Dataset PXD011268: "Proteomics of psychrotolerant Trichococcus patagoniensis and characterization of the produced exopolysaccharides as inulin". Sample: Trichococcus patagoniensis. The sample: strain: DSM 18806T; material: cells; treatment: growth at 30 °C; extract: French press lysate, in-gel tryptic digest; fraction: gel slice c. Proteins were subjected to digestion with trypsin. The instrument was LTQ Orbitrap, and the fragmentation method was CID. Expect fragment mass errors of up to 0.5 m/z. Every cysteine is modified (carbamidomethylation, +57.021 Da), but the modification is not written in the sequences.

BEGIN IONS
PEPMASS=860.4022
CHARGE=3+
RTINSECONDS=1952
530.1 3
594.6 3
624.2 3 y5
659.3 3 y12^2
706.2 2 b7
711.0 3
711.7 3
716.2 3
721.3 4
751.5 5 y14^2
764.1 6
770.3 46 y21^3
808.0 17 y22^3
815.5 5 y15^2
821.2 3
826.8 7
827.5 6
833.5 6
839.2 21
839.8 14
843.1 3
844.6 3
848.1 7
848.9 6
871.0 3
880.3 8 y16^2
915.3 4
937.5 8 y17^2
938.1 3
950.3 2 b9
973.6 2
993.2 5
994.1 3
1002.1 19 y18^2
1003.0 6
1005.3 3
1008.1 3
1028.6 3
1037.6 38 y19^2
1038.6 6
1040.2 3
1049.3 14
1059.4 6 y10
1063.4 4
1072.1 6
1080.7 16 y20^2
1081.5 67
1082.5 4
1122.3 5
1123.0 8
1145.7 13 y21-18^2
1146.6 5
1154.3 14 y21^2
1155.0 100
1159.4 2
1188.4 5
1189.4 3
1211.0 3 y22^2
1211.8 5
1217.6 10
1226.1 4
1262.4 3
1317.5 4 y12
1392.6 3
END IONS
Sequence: TGIFSAEDEKALEEGSGFSSKM(+15.99)DK
Confidence in the match: 99%
Lower-ranked matches: n/a
Precursor mass error: +4.0 ppm
Explained intensity: 35%
Organism: Trichococcus patagoniensis
Residues whose order the peaks leave open: T1-G2, A11-L12, G15-S19, S20-K24